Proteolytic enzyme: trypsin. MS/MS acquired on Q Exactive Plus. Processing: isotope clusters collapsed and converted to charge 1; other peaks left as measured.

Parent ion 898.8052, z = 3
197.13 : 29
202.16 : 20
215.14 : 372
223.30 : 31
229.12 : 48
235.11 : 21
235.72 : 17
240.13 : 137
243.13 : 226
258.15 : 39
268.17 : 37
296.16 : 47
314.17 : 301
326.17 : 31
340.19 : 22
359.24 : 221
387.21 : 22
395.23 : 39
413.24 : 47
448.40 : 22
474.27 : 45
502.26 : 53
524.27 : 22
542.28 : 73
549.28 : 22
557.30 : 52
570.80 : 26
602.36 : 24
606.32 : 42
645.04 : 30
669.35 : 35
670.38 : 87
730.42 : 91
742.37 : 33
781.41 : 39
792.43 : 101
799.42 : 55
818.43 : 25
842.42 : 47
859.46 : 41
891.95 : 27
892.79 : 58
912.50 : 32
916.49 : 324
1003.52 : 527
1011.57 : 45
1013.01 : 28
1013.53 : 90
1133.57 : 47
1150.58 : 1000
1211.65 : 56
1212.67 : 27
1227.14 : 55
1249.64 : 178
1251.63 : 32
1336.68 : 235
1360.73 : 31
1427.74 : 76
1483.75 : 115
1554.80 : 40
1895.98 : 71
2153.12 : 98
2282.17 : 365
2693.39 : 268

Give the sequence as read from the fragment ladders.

Precursor record: m/z 898.8052 | charge 3+ | neutral mass 2693.394 Da.

y ions read from the C-terminal end; the starting point is water plus a proton (19.018):
y? 359.24: +340.22 = an unassigned stretch
y? 474.27: +115.03 = D
y? 602.36: +128.09 = K
y? 730.42: +128.06 = Q
y? 859.46: +129.04 = E
y? 916.49: +57.03 = G
y? 1003.52: +87.03 = S
y? 1150.58: +147.06 = F
y? 1249.64: +99.06 = V
y? 1336.68: +87.04 = S
y? 1483.75: +147.07 = F
y? 1554.80: +71.05 = A
y? 1895.98: +341.18 = an unassigned stretch
y? 2153.12: +257.14 = a mass that would fit E + K, or R + T
y? 2282.17: +129.05 = E
From the end of the y ladder to the whole peptide (MH+): 412.23 = an unassigned stretch

b ladder (N-terminus first), start = proton (1.007):
b2 243.13: +242.12 = a mass that would fit E + L/I, or K + N
b3 314.17: +71.04 = A
b4 413.24: +99.07 = V
b5 542.28: +129.04 = E
b6 670.38: +128.10 = K
b7 799.42: +129.04 = E
b8 912.50: +113.08 = L/I
b9 1011.57: +99.07 = V
b11 1211.65: +200.08 = a mass that would fit A + E

Between the cleavages of b 1011.57 and y 1554.80, by the precursor mass: 129.04 = E

Sequence with mass gaps: [242.12]AVEKELVEAFSVFSGEQKD[340.22]. L is written for L/I.

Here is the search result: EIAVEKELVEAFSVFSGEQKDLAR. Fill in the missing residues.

EI accounts for the 242.12 gap (calc. 242.127).
LAR accounts for the 340.22 gap (calc. 340.222).
Whole peptide: calculated 2693.391 Da, measured 2693.394.

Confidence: 0.99
Interpreted peaks: 215.14 [a2], 229.12 [int VE], 240.13 [int EK-H2O], 243.13 [b2], 258.15 [int EK], 296.16 [b3-H2O], 314.17 [b3], 359.24 [y3], 395.23 [b4-H2O], 413.24 [b4], 474.27 [y4], 502.26 [y9²⁺], 524.27 [b5-H2O], 542.28 [b5], 570.80 [b10²⁺], 602.36 [y5], 606.32 [b11²⁺], 670.38 [b6], 730.42 [y6], 742.37 [y13²⁺], 781.41 [b7-H2O], 799.42 [b7], 842.42 [y15²⁺], 859.46 [y7], 891.95 [y16²⁺], 892.79 [prec-H2O³⁺], 912.50 [b8], 916.49 [y8], 1003.52 [y9], 1011.57 [b9], 1013.01 [y18²⁺], 1133.57 [y10-NH3], 1150.58 [y10], 1211.65 [b11], 1249.64 [y11], 1251.63 [b23-H2O²⁺], 1336.68 [y12], 1427.74 [b13-H2O], 1483.75 [y13], 1554.80 [y14], 1895.98 [y17], 2153.12 [y19], 2282.17 [y20]